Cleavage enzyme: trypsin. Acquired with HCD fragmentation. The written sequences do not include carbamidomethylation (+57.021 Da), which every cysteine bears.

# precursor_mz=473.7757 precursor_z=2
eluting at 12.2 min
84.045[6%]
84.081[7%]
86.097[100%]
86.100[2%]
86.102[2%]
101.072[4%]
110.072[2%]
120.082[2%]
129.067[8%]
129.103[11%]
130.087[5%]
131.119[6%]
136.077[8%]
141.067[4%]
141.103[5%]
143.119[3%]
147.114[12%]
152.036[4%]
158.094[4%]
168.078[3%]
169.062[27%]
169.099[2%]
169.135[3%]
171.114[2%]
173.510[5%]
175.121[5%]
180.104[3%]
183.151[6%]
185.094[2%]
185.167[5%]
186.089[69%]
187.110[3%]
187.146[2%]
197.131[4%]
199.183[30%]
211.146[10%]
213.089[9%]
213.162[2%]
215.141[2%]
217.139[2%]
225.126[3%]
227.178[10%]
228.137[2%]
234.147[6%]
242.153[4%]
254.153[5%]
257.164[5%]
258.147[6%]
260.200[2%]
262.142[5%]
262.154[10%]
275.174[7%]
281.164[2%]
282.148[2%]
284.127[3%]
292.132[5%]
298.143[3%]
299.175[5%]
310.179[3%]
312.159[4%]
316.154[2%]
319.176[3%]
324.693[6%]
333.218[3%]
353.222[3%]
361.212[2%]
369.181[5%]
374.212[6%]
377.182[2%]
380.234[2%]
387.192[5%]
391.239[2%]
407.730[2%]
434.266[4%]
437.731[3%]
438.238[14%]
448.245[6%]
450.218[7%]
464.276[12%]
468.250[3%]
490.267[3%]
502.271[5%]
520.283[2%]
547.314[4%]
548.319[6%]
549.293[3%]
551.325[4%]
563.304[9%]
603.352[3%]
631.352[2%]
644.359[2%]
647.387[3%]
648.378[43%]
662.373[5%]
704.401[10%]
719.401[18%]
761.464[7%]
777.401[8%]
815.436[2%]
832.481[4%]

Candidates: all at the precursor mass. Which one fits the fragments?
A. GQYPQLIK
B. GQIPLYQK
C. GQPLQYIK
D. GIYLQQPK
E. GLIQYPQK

Answer: B
Matches among the b and y ions: 4 for A, 9 for B, 5 for C, 2 for D and 3 for E.

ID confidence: very high
What each peak is: y1+ 147.11, y2+ 275.17, y3+ 438.24, y4+ 551.33, y5+ 648.38, y5++ 324.69, y6+ 761.46, b2+ 186.09, b3+ 299.18, y1-H2O+ 129.10, y1-NH3+ 130.09, y2-H2O+ 257.16, y2-NH3+ 258.15, y5-NH3+ 631.35, b2-H2O+ 168.08, b2-NH3+ 169.06, b3-H2O+ 281.16, b3-NH3+ 282.15, a2+ 158.09, internal-IP-CO 183.15, internal-IP 211.15, internal-QI 242.15, internal-YQ 292.13, internal-PLY 374.21, internal-PLYQ 502.27, Q-NH3 immonium 84.05, K-NH3 immonium 84.08, L/I immonium 86.10, Q immonium 101.07, Y immonium 136.08